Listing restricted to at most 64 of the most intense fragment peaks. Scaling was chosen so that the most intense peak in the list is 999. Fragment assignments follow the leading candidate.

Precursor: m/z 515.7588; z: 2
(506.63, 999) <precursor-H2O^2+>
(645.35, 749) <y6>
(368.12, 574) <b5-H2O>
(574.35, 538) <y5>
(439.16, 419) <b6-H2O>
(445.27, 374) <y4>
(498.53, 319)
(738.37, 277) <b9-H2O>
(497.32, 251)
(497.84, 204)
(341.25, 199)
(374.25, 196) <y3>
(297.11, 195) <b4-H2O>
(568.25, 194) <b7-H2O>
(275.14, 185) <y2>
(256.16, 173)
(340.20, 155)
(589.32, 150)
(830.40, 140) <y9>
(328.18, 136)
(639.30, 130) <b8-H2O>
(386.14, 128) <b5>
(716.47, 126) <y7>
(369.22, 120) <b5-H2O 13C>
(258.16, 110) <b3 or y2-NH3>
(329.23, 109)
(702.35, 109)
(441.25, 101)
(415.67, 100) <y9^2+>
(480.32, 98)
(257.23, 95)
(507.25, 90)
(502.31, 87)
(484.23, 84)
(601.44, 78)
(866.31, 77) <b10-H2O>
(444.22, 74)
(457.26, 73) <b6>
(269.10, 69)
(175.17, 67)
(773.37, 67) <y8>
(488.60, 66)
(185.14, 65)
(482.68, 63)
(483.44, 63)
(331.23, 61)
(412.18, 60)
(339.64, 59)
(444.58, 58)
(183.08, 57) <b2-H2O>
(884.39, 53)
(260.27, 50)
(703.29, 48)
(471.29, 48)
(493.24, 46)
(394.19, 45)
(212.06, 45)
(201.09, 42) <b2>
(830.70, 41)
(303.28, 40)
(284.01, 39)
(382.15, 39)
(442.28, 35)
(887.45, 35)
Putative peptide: EAGGAAEAVQK
Probability correct: 99%
Modified residues: none
Molecular formula: C42H71N13O17
Precursor error: -5.9 ppm
Intensity explained: 61%
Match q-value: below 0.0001
Observed mass: 1029.503 Da

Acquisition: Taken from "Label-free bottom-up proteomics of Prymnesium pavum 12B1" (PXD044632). Organism(s): Prymnesium parvum. Recorded for this sample: strain: 12B1; material: lyophilized cell pellet; extract: tryptic peptides (urea/SDS lysate). Digest: trypsin. Peptides were fragmented with CID and the spectra were recorded on Orbitrap Fusion. Fragment tolerance: 0.5 m/z.